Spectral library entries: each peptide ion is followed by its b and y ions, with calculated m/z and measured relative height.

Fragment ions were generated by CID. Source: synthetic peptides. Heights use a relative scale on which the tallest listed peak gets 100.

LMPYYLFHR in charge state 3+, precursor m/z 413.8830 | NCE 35
175.12 1 y1+
230.13 1 y3++
245.13 11 b2+
312.18 1 y2+
342.18 1 b3+
368.20 1 y5++
449.73 1 y6++
459.25 1 y3+
498.26 100 y7++
505.25 1 b4+
533.26 1 b8++
563.78 1 y8++
572.33 1 y4+
668.31 1 b5+
735.39 1 y5+
781.40 1 b6+
898.46 1 y6+
995.51 1 y7+

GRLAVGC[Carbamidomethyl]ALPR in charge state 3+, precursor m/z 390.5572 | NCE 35
136.59 1 y2++
175.12 6 y1+
193.13 6 y3++
199.63 1 b4++
214.13 1 b2+
228.65 7 y4++
249.16 4 b5++
272.17 42 y2+
277.67 6 b6++
308.67 34 y5++
327.21 1 b3+
337.18 33 y6++
357.69 100 b7++
385.26 49 y3+
393.21 1 b8++
398.25 5 b4+
422.23 1 y8++
449.75 47 b9++
456.29 75 y4+
478.77 1 y9++
497.32 26 b5+
498.28 7 b10++
554.34 16 b6+
556.82 1 y10++
616.32 6 y5+
673.35 5 y6+
714.37 7 b7+
785.41 5 b8+
898.49 1 b9+

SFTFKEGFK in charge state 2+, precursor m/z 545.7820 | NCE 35
235.11 20 b2+
294.18 3 y2+
304.67 1 y5++
306.16 1 b5++
336.16 11 b3+
351.20 22 y3+
378.21 3 y6++
399.20 16 b7++
428.73 100 y7++
472.73 2 b8++
480.25 16 y4+
483.22 2 b4+
502.27 24 y8++
608.34 23 y5+
611.32 2 b5+
740.36 15 b6+
755.41 44 y6+
797.38 4 b7+
856.46 85 y7+
944.45 12 b8+
1003.52 1 y8+

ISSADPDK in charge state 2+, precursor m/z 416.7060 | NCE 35
147.11 9 y1+
201.12 42 b2+
237.61 1 y4++
262.14 6 y2+
273.13 6 y5++
288.16 14 b3+
316.65 8 y6++
359.19 65 y3+
360.16 19 y7++
474.22 32 y4+
545.26 18 y5+
571.27 4 b6+
632.29 100 y6+
686.30 12 b7+
719.32 49 y7+

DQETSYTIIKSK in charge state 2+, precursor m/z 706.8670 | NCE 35
234.14 16 y2+
244.09 24 b2+
345.23 3 y6++
362.24 28 y3+
373.14 17 b3+
470.28 3 y8++
474.18 11 b4+
475.32 41 y4+
520.80 4 y9++
561.22 5 b5+
585.32 28 y10++
588.41 25 y5+
590.30 2 b10++
649.35 57 y11++
689.46 92 y6+
724.28 2 b6+
825.33 7 b7+
852.52 49 y7+
938.41 11 b8+
939.55 74 y8+
1040.60 100 y9+
1051.49 11 b9+
1169.64 65 y10+
1179.59 2 b10+
1266.62 11 b11+

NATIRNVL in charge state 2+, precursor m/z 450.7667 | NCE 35
132.10 3 y1+
186.09 33 b2+
231.17 2 y2+
251.16 1 y4++
278.66 1 b5++
287.14 12 b3+
307.70 1 y5++
335.69 3 b6++
345.21 1 y3+
358.23 5 y6++
385.22 100 b7++
393.75 6 y7++
400.22 4 b4+
501.31 24 y4+
556.32 6 b5+
614.40 45 y5+
670.36 7 b6+
715.45 84 y6+
769.43 22 b7+
786.48 2 y7+

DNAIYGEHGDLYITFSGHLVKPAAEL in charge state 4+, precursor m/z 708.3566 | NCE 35
230.08 4 b2+
261.14 1 y2+
301.11 6 b3+
332.18 1 y3+
345.54 1 y10+++
364.22 1 y7++
403.22 1 y4+
414.20 4 b4+
420.76 1 y8++
423.57 1 y12+++
457.25 1 y13+++
479.21 1 b9++
489.29 1 y9++
494.95 1 y14+++
500.27 1 y5+
517.80 1 y10++
536.72 1 b10++
549.30 1 y15+++
561.32 1 y11++
577.26 2 b5+
593.26 1 b11++
625.34 1 y17+++
628.37 1 y6+
634.85 3 y12++
644.35 1 y18+++
664.30 1 b18+++
674.79 2 b12++
685.38 12 y13++
690.03 8 y19+++
702.00 1 b19+++
727.43 1 y7+
731.34 1 b13++
733.05 1 y20+++
735.02 1 b20+++
741.92 9 y14++
752.05 14 y21+++
781.86 1 b14++
806.41 100 y22+++
810.07 1 b22+++
823.45 4 y15++
833.75 1 b23+++
840.52 1 y8+
857.43 1 b24+++
879.99 1 y16++
905.80 1 y25+++
927.42 1 b17++
937.51 1 y17++
957.41 1 b9+
966.02 1 y18++
977.58 1 y9+
1034.55 1 y19++
1034.60 1 y10+
1072.43 1 b10+
1121.63 1 y11+
1127.58 1 y21++
1185.52 1 b11+
1265.65 1 y23++
1268.70 1 y12+
1285.64 1 b24++
1348.58 1 b12+
1461.66 1 b13+

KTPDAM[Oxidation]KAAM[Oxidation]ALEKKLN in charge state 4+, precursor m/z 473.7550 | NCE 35
133.06 1 y1+
168.12 1 y4+++
211.13 1 y5+++
230.15 2 b2+
246.14 1 y2+
251.67 1 y4++
257.14 1 b5++
263.47 1 b7+++
272.50 1 y7+++
287.15 1 b8+++
316.19 1 y5++
321.52 1 y8+++
327.20 1 b3+
330.65 1 b6++
345.20 1 y9+++
359.84 1 b10+++
368.87 1 y10+++
372.73 1 y6++
374.24 1 y3+
383.52 1 b11+++
408.25 1 y7++
411.57 1 y11+++
421.21 1 b12+++
430.22 1 b8++
442.23 13 b4+
460.58 4 y12+++
464.23 1 b13+++
481.77 1 y8++
502.33 2 y4+
506.93 1 b14+++
513.27 1 b5+
517.29 4 y9++
522.61 3 y14+++
539.26 1 b10++
549.62 16 b15+++
552.81 7 y10++
554.96 100 y15+++
574.78 5 b11++
616.86 4 y11++
631.32 5 b12++
631.38 5 y5+
660.30 2 b6+
690.37 1 y12++
695.84 1 b13++
725.89 1 y13++
744.46 1 y6+
759.89 1 b14++
783.40 2 y14++
788.40 1 b7+
815.50 1 y7+
823.93 1 b15++
831.93 1 y15++
859.43 1 b8+
880.48 1 b16++
930.47 1 b9+
962.53 1 y8+
1148.54 1 b11+
1232.70 1 y11+